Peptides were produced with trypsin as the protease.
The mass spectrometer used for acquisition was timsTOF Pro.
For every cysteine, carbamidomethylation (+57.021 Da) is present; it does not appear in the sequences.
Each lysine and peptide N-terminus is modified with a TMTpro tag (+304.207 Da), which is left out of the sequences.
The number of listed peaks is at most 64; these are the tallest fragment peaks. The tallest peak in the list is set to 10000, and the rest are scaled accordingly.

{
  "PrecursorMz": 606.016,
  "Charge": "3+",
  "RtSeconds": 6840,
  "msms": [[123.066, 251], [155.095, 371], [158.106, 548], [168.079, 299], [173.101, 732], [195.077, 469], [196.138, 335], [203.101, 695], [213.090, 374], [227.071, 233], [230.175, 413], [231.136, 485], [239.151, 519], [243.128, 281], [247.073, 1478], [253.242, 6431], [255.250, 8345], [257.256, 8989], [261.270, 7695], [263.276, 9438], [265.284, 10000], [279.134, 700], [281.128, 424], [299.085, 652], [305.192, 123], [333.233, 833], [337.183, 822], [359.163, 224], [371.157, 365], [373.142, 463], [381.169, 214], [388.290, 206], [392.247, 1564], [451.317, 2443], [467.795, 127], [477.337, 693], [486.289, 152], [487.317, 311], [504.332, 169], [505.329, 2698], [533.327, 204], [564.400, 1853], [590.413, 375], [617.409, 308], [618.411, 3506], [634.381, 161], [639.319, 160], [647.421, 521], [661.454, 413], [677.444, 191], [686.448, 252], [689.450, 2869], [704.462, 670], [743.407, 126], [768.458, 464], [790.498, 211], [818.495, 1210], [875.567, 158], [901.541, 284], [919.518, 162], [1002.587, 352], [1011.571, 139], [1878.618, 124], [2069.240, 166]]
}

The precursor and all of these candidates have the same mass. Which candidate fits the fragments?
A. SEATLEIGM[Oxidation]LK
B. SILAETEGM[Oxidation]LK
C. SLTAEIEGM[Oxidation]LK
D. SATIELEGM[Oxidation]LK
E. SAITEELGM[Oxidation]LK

B, SILAETEGM[Oxidation]LK.

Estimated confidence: firm
Peak labels: 618.41 [b3+]; 689.45 [b4+]; 505.33 [b2+]; 451.32 [y1+]; 564.40 [y2+]; 392.25 [b1+]; 818.50 [b5+]; 477.34 [a2+]; 704.46 [y4-CH4SO+]; 768.46 [y4+]; 661.45 [a4+]; 590.41 [a3+]; 487.32 [b2-H2O+]; 901.54 [b6-H2O+]; 790.50 [a5+]